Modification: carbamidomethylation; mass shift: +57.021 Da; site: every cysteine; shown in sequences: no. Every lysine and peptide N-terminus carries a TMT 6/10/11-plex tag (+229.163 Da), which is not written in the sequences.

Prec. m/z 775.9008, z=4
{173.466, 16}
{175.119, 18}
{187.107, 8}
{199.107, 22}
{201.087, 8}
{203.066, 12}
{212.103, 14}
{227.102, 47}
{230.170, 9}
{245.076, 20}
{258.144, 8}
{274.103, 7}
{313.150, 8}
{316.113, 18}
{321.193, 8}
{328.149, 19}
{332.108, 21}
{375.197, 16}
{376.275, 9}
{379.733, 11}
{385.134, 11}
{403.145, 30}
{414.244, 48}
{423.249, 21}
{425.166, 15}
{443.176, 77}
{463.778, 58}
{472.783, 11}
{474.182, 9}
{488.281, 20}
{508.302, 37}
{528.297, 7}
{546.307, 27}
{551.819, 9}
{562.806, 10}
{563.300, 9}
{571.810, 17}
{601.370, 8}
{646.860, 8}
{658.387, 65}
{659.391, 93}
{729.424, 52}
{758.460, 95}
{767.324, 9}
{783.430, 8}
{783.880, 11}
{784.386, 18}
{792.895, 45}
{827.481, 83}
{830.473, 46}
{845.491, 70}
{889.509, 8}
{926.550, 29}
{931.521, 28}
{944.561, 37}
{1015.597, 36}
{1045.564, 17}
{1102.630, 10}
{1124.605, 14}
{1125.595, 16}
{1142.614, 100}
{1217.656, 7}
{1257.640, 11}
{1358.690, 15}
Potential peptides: {"QSTLVSVASDEAVPETDPNTTAGLLAER": 0.98}
Mods: only the fixed ones
Calculated mass: 3099.5775 Da
Share of listed intensity explained: 81%
Bonds covered: 21 of 27
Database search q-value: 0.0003
From protein: PH domain-containing protein (CTHT_0043960, G0S8Z2)
Protein positions: 76-103
Organism: Chaetomium thermophilum
Neutral mass: 3099.574 Da
Labelled peaks:
- y1, 175.119
- y3, 375.197
- y4, 488.281
- y5, 601.370
- y6, 658.387
- y7, 729.424
- y8, 830.473
- y9, 931.521
- y10, 1045.564
- y11, 1142.614
- y11^2, 571.810
- y12, 1257.640
- y13, 1358.690
- y15^2, 792.895
- b3, 546.307
- b4, 659.391
- b5, 758.460
- b6, 845.491
- b7, 944.561
- b8, 1015.597
- b9, 1102.630
- b10, 1217.656
- y11-H2O, 1124.605
- y11-NH3, 1125.595
- y11-H2O^2, 562.806
- y11-NH3^2, 563.300
- y15-NH3^2, 784.386
- b3-H2O, 528.297
- b6-H2O, 827.481
- b7-H2O, 926.550
- int(VS), 187.107
- int(PE-CO), 199.107
- int(EA), 201.087
- int(SD), 203.066
- int(PN), 212.103
- int(PE), 227.102
- int(DE), 245.076
- int(SVA), 258.144
- int(ASD), 274.103
- int(PNT), 313.150
- int(DEA), 316.113
- int(PET), 328.149
- int(SDE), 332.108
- int(ASDE), 403.145
- int(PETD), 443.176
- intact tag, 230.170

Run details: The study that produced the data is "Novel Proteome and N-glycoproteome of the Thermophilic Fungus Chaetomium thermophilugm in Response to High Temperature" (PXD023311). The specimen is from Thermochaetoides thermophila. Conditions of this sample: strain: CGMCC 3.17990; material: mycelium; medium: CCM medium; time: 3 days growth; temperature: 30, 50 and 55 °C mixed in one TMT set; fraction: 6. The proteins had been digested by trypsin. Instrument = Q Exactive Plus; fragmentation = HCD.